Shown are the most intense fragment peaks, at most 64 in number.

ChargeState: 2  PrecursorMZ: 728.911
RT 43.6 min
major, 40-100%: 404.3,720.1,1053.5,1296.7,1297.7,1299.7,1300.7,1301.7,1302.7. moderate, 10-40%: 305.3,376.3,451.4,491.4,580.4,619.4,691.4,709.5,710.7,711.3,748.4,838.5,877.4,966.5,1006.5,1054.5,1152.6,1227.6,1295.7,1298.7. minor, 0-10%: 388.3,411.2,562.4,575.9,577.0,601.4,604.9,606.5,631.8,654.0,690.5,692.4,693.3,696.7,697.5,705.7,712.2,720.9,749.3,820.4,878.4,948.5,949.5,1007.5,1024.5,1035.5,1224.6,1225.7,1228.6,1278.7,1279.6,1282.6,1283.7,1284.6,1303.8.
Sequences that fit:
* [+304.2071]-VSQEEEK[+304.2071] (high, 99%)
Molecular formula: C50[13C]14H107N11[15N]4O22 | Calculated mass: 1455.8066 Da | Cleavages seen: 6 of 6 | Source protein: Nexilin (Nexn, Q9Z2J4) | Position in protein: 185-191 | Taxon: Rattus norvegicus | Observed mass: 1455.807 Da
Fragment annotation: y6 (1053.5) | b1 (404.3) | precursor-H2O²⁺ (720.1) | b6 (1006.5) | y1 (451.4) | y3 (709.5) | b5 (877.4) | y2 (580.4) | b4 (748.4) | a1 (376.3) | b3 (619.4) | y4 (838.5) | y6 M+1 (1054.5) | y5 (966.5) | b2 (491.4) | y3-H2O (691.4) | b6 M+1 (1007.5) | b5 M+1 (878.4) | b4 M+1 (749.3) | y5-NH3 (949.5) | y4-H2O (820.4) | b3-H2O (601.4) | y2-H2O (562.4) | y5-H2O (948.5) | y6-H2O (1035.5)

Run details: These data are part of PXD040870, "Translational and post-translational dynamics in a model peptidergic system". Species sampled: Rattus norvegicus. Conditions of this sample: strain: Sprague Dawley; material: supraoptic nucleus (neuronal cell bodies); group: treatments mixed within TMT plex: control and 48 h water deprivation; fraction: 12. The protease used was trypsin. Spectra from Orbitrap Fusion Lumos, fragmentation method CID. Fragment m/z values are accurate only to about 0.5.